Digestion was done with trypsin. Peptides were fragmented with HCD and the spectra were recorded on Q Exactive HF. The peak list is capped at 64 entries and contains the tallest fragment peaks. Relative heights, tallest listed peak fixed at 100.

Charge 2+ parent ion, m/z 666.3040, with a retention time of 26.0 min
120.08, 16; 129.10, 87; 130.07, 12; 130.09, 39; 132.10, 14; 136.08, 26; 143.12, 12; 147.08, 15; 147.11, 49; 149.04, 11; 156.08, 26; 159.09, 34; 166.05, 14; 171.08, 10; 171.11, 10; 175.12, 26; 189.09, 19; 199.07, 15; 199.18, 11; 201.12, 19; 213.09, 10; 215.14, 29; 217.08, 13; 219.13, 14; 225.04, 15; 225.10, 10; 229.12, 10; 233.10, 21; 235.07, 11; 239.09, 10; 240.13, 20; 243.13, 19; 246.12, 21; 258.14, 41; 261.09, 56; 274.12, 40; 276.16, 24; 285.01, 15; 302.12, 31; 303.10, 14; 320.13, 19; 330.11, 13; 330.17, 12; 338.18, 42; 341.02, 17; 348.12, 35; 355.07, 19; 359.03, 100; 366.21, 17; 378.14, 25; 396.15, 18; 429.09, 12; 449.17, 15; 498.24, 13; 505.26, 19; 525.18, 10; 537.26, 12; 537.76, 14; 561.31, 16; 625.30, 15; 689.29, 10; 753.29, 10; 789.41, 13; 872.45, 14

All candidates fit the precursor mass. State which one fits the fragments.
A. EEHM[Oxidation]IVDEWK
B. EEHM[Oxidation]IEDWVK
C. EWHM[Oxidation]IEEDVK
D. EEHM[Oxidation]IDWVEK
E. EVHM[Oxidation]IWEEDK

EEHM[Oxidation]IDWVEK (D).

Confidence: 90%
Fragment matches: 129.10 y1-18, 130.09 y1-17, 147.11 y1, 159.09 imm(W), 258.14 y2-18, 276.16 y2, 378.14 b3-18, 396.15 b3, 505.26 y8-64^2, 525.18 b4-18, 537.26 y8^2, 537.76 y8^2 13C, 561.31 y4, 753.29 b6-18, 789.41 y6, 872.45 y7-64